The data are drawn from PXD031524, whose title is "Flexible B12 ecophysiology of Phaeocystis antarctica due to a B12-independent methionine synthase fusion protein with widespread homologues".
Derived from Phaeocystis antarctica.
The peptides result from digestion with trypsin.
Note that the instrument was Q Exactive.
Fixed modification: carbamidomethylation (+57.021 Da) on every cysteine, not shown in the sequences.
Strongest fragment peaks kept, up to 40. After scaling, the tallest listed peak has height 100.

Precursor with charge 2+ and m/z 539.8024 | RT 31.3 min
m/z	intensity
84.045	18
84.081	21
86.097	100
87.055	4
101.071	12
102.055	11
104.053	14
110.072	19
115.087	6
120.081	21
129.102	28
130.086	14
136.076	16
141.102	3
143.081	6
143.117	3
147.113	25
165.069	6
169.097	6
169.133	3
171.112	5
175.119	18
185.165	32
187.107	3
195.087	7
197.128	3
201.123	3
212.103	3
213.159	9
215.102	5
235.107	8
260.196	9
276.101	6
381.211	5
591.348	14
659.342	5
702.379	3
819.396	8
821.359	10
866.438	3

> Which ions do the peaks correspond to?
{"imm Q-NH3": 84.045, "imm K-NH3": 84.081, "imm L/I": 86.097, "imm Q": 101.071, "imm M": 104.053, "y1-H2O": 129.102, "y1-NH3": 130.086, "imm Y": 136.076, "y1": 147.113, "a2": 185.165, "y2-NH3": 201.123, "b2": 213.159, "internal YA": 235.107, "internal M[+15.9949]Q": 276.101, "y3": 381.211, "y5": 591.348, "y6-NH3": 702.379, "y7": 866.438}

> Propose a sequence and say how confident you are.
VIM[+15.9949]QPLYAK
Confidence: 98%

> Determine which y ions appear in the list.
y1, y3, y5 and y7.

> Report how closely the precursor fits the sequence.
Theory gives m/z 539.8019; the error is then +0.9 ppm.